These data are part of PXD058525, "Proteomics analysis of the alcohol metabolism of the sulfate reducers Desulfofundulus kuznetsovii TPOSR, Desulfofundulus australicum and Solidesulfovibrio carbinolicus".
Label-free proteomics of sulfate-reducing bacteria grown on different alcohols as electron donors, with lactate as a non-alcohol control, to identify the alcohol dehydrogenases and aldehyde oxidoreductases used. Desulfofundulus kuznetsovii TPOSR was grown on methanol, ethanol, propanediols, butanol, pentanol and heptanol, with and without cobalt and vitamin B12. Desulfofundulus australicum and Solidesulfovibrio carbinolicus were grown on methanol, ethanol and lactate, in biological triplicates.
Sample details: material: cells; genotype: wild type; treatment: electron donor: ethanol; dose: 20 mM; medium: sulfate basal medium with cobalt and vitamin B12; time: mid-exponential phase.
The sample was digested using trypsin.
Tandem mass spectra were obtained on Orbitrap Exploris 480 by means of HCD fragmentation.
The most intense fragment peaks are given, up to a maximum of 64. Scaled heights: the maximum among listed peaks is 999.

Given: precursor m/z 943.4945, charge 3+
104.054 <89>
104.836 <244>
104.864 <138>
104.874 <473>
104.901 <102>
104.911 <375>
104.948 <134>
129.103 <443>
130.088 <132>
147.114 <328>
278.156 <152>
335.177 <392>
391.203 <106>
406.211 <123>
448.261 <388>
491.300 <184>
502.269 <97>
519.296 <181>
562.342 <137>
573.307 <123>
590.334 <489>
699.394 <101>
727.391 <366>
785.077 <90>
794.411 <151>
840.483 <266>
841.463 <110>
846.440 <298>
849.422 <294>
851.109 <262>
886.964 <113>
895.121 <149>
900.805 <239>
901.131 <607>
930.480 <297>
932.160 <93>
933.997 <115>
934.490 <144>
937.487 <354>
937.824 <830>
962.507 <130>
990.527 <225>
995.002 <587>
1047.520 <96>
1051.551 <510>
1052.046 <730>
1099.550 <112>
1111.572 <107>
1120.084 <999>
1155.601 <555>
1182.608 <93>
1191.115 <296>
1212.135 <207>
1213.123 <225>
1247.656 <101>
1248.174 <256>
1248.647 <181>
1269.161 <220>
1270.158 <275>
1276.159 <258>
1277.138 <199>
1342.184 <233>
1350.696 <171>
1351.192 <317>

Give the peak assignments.
| m/z | ion |
|---|---|
| 104.054 | immonium M |
| 129.103 | y1-18 |
| 130.088 | y1-17 |
| 147.114 | y1 |
| 278.156 | y2 |
| 335.177 | y3 |
| 391.203 | internal YNL |
| 406.211 | b3 |
| 448.261 | y4 |
| 491.300 | a4 |
| 502.269 | b4-17 |
| 519.296 | b4 |
| 562.342 | a5 |
| 573.307 | b5-17 |
| 590.334 | b5 |
| 699.394 | a6 |
| 727.391 | b6 |
| 840.483 | b7 |
| 846.440 | y24^3 |
| 849.422 | y9 |
| 886.964 | y17^2 |
| 930.480 | y18^2 |
| 933.997 | b16^2 |
| 937.487 | prec-18^3 |
| 937.824 | prec-17^3 |
| 962.507 | y10 |
| 990.527 | b17^2 |
| 995.002 | y19^2 |
| 1051.551 | y20^2 |
| 1052.046 | y20^2 13C |
| 1099.550 | y11 |
| 1111.572 | y21-17^2 |
| 1120.084 | y21^2 |
| 1155.601 | y22^2 |
| 1182.608 | b22-17^2 |
| 1191.115 | b22^2 |
| 1212.135 | y23^2 |
| 1247.656 | b23^2 |
| 1269.161 | y24^2 |
| 1276.159 | b24^2 |
| 1342.184 | y25-17^2 |
| 1350.696 | y25^2 |
| 1351.192 | y25^2 13C |

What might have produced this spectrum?
KYNLAHIESGAIFREHIGGGTELGMK
How sure: almost certain